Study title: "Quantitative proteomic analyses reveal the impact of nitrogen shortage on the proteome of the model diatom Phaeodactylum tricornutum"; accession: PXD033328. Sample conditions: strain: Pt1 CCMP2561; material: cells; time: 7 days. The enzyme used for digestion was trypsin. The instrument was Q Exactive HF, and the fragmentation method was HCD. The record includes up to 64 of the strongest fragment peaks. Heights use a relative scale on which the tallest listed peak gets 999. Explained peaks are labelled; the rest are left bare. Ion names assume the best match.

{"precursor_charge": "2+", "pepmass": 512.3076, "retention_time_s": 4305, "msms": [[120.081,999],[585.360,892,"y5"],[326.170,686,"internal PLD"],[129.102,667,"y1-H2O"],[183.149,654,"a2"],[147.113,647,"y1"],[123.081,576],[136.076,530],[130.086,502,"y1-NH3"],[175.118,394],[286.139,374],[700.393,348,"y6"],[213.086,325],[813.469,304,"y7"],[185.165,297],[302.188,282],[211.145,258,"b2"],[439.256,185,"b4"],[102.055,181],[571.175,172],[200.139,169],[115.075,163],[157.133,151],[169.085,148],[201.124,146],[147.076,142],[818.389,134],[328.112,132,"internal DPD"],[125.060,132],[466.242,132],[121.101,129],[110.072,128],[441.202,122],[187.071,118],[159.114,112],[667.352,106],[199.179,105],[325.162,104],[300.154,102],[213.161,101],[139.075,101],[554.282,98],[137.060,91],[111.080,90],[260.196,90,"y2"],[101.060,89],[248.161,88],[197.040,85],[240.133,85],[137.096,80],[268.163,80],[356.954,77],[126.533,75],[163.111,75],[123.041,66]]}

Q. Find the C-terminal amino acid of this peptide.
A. That is lysine (K).

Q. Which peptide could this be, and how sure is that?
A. LPLDPDLLK [98%]